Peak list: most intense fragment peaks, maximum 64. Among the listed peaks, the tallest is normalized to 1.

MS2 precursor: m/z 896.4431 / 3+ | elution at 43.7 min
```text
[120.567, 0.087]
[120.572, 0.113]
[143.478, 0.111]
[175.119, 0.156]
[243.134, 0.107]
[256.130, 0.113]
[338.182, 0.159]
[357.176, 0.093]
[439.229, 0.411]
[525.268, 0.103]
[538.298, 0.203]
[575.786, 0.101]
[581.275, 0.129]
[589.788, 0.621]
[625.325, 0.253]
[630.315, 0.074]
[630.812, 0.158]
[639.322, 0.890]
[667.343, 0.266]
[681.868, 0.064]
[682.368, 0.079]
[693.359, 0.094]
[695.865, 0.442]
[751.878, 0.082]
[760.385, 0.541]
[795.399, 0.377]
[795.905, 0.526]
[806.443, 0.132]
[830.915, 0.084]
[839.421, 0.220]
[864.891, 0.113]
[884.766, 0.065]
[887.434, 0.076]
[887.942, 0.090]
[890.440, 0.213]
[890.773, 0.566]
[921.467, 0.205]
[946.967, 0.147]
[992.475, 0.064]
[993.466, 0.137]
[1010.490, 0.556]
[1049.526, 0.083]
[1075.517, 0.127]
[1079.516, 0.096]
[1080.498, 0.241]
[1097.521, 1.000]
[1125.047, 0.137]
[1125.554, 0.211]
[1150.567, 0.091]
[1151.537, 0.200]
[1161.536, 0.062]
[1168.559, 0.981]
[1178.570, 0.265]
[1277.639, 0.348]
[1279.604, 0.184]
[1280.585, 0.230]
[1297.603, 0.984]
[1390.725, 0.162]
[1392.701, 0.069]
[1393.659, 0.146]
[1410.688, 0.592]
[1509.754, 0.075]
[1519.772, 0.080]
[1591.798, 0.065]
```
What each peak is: y1 at 175.119; internal EL at 243.134; b2-NH3 at 256.130; y2 at 338.182; internal LDQ at 357.176; y3 at 439.229; b8(2+) at 525.268; y4 at 538.298; b9-NH3(2+) at 581.275; b9(2+) at 589.788; b10-H2O(2+) at 630.315; b10-NH3(2+) at 630.812; b10(2+) at 639.322; y5 at 667.343; b5 at 693.359; b11(2+) at 695.865; b12-NH3(2+) at 751.878; b12(2+) at 760.385; y6 at 795.399; b13(2+) at 795.905; b6 at 806.443; b14-NH3(2+) at 830.915; b14(2+) at 839.421; b15-H2O(2+) at 887.434; b15-H2O(2+)+i at 887.942; precursor-H2O(3+) at 890.440; precursor-NH3(3+) at 890.773; b7 at 921.467; b16(2+) at 946.967; y8-H2O at 992.475; y8-NH3 at 993.466; y8 at 1010.490; b8 at 1049.526; b18(2+) at 1075.517; y9-H2O at 1079.516; y9-NH3 at 1080.498; y9 at 1097.521; b19(2+) at 1125.047; b19(2+)+i at 1125.554; a9 at 1150.567; y10-NH3 at 1151.537; b9-NH3 at 1161.536; y10 at 1168.559; b9 at 1178.570; b10 at 1277.639; y11-NH3 at 1280.585; y11 at 1297.603; b11 at 1390.725; y12-NH3 at 1393.659; y12 at 1410.688; y13 at 1509.754; b12 at 1519.772
Interpretation: (cam)-SKKYELDQEVIEASNTQEVTYR (tentative); else SK(cam)KYELDQEVIEASNTQEVTYR (doubtful); else SKK(cam)YELDQEVIEASNTQEVTYR (doubtful)
Too few site-determining ions to place the modification firmly.
Neutral mass: 2686.307 Da

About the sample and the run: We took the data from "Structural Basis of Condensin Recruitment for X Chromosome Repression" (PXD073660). Species: Caenorhabditis elegans. Experimental condition: treatment: BS3 cross-linking; dose: 0.5 mM BS3; extract: in-gel trypsin digest of cross-linked bands. Proteins were proteolysed with trypsin. Source instrument: Orbitrap Ascend.